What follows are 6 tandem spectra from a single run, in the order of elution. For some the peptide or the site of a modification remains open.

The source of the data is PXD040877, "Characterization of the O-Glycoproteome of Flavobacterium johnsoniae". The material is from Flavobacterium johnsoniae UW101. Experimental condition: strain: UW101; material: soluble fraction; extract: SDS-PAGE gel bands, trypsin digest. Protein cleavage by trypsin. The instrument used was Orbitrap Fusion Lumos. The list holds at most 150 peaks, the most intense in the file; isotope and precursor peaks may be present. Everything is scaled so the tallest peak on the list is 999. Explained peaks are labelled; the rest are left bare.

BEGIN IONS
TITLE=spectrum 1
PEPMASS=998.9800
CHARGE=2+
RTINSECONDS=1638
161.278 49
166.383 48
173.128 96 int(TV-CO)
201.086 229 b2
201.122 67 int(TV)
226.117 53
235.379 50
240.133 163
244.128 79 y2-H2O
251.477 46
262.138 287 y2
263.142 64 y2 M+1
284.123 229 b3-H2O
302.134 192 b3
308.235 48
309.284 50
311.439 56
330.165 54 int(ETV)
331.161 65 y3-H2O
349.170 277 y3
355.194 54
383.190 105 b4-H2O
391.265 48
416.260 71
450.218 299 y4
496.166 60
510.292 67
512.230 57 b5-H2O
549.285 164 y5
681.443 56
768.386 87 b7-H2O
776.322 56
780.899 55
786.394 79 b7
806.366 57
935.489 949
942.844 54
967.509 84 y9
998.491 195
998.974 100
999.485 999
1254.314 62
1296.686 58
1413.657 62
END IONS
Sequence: AETVEKQEDGTFIVTSN[Deamidated]K (confidence 85%)
Mods: deamidation on N17; Theoretical neutral mass: 1995.9637 Da; Order not shown by the fragments: A1-E2, V4-Q7, E8-D9, G10-I13, N17-K18

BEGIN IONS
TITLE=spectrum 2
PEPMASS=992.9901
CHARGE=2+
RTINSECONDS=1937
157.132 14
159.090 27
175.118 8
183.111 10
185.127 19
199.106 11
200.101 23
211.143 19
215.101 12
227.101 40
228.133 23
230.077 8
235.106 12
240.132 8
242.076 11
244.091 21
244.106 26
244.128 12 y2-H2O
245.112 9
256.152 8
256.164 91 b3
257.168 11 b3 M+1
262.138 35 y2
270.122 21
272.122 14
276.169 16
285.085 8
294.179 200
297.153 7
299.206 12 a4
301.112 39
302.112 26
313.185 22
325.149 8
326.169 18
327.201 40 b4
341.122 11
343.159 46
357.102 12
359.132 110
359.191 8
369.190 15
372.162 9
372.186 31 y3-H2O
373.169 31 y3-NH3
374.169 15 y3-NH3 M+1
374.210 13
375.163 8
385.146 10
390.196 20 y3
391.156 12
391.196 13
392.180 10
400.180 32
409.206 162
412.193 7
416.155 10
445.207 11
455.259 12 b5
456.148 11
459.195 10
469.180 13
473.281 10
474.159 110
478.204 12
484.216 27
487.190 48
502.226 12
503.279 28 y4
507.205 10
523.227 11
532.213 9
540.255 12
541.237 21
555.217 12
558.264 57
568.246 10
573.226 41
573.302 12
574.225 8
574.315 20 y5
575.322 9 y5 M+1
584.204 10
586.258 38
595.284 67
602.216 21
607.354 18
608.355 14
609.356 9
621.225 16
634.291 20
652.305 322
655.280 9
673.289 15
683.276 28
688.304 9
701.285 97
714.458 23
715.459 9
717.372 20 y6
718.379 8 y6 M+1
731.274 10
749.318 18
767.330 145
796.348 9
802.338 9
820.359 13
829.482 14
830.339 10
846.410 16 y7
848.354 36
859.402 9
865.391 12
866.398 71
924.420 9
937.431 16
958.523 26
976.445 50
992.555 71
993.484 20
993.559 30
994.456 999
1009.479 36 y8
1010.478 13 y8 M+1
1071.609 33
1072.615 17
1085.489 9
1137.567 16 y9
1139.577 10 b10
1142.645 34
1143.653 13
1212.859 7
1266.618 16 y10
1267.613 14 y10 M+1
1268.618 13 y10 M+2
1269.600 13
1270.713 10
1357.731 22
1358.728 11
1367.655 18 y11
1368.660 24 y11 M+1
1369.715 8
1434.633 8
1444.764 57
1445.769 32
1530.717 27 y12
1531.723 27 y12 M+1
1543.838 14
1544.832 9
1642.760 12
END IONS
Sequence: AALAQYTEKYEE[Methyl]ALQDK (confidence 40%)

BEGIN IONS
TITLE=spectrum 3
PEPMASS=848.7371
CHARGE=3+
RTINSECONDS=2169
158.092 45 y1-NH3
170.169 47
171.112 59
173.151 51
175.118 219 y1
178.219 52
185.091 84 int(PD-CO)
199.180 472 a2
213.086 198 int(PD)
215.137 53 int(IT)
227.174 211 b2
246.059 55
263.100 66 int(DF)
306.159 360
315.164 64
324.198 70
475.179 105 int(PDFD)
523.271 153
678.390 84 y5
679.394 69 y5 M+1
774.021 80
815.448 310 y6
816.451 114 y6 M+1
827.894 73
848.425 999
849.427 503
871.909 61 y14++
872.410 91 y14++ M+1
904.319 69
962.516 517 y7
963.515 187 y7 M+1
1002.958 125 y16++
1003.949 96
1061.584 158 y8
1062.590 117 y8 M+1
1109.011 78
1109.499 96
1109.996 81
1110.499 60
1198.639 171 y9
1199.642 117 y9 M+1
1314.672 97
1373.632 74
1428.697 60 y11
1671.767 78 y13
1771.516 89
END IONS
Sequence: IITPDFDANEN[Deamidated]DHVFHQYVLR (confidence 80%); or IITPDFDAN[Deamidated]ENDHVFHQYVLR (confidence 15%)
Same sequence; the site is what is uncertain.

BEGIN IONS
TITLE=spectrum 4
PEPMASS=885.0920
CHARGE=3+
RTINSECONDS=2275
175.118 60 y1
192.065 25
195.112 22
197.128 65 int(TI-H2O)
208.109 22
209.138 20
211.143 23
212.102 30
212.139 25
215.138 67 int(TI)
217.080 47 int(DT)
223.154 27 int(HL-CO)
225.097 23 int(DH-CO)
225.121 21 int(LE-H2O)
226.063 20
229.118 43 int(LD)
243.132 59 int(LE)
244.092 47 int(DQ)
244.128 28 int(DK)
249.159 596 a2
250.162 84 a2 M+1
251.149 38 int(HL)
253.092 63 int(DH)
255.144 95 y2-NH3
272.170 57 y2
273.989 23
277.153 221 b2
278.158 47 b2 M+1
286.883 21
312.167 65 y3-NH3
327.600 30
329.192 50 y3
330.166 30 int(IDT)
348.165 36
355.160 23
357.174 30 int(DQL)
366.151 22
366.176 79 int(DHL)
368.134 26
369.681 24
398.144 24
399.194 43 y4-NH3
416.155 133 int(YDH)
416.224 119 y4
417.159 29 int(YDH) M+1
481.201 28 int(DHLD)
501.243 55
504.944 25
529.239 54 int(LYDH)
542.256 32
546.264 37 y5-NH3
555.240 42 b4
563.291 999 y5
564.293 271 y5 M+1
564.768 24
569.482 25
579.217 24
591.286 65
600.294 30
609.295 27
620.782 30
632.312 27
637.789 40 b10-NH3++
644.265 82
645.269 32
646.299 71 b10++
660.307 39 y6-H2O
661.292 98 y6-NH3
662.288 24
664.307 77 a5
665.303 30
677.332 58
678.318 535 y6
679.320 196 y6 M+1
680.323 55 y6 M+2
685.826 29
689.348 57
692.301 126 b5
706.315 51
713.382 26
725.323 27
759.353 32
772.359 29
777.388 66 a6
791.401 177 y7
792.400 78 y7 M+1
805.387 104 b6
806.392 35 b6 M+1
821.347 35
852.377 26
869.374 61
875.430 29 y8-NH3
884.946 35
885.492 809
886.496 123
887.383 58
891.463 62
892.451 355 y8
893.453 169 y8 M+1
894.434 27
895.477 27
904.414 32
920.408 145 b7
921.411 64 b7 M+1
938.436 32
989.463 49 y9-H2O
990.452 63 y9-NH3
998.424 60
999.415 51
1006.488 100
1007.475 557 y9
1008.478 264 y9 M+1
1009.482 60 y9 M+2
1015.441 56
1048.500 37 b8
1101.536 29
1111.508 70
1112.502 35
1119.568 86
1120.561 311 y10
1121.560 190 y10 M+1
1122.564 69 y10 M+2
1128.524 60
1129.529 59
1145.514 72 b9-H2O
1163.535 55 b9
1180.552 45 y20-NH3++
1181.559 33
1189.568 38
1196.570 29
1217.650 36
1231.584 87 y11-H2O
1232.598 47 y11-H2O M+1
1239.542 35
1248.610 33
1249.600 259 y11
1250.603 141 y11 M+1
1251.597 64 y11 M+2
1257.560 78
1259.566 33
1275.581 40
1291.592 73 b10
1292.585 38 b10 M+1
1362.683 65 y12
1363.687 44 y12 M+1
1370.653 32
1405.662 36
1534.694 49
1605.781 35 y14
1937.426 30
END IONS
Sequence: YLYDHLDKDQLEIDTIN[Deamidated]FSGPR (confidence 99%)
Mods: deamidation on N17; Theoretical neutral mass: 2652.2708 Da; Order not shown by the fragments: Y1-L2, Y3-D4

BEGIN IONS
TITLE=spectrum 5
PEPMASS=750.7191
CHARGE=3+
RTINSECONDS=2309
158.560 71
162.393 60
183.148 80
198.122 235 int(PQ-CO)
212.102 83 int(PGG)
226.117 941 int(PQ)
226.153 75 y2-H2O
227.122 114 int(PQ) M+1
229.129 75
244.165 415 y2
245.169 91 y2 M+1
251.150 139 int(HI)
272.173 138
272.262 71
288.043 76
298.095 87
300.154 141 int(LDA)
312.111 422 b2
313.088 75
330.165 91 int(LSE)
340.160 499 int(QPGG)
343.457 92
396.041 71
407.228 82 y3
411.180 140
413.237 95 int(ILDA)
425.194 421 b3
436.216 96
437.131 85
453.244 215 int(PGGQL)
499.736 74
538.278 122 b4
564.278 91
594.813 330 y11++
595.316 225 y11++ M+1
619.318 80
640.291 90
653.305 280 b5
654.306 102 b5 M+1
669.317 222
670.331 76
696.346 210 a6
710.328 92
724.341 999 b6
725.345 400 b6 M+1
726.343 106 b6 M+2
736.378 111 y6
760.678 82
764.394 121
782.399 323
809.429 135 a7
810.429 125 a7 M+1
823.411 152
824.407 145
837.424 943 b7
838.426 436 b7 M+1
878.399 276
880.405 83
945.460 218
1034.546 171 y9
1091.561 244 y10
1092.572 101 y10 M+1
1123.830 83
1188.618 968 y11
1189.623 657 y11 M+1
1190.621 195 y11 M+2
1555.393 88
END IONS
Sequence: C[Propionamide]HILDALPQPGGQLSELYPK (confidence 75%)

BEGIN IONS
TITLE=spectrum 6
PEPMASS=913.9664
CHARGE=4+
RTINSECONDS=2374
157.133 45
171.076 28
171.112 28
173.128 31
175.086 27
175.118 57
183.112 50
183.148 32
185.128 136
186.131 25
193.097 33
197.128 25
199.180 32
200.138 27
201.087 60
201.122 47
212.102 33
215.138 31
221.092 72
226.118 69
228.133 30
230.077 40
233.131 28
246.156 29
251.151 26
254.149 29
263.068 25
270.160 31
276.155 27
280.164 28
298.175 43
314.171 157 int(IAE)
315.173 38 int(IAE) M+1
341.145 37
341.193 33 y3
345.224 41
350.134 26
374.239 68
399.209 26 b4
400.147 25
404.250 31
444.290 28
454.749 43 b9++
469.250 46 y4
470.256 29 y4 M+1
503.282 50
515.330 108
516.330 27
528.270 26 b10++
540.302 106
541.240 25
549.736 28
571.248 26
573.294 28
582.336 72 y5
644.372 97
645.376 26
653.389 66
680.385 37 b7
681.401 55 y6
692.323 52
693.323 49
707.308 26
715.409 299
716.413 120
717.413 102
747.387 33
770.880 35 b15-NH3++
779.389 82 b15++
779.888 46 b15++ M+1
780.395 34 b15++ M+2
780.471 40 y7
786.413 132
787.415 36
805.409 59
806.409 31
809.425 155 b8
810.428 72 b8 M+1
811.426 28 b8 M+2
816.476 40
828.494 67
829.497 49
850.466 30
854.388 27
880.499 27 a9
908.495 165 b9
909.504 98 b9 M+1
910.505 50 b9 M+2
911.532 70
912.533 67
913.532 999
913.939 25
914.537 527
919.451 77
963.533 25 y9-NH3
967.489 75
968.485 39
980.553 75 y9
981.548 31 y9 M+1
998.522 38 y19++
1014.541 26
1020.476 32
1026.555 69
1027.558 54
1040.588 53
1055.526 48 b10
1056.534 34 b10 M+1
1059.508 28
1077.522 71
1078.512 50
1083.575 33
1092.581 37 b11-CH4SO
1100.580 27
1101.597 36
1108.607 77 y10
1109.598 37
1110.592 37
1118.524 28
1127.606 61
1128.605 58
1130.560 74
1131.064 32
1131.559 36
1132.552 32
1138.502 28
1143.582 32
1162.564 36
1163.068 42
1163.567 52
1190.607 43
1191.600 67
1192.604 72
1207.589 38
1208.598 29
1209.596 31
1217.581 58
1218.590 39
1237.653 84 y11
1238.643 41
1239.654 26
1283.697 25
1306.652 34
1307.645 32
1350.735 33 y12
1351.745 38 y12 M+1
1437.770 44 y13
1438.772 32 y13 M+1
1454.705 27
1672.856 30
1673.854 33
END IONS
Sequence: NGARPIAEVM[Oxidation]TSSNLVTVAEGTSLEQAEVVLQGHK at M+1 (confidence 90%)
Mods: oxidation on M10; Theoretical neutral mass: 3650.8574 Da; Order not shown by the fragments: N1-R4, P5-A7, T11-L15, T17-T22, A27-E28, G33-K35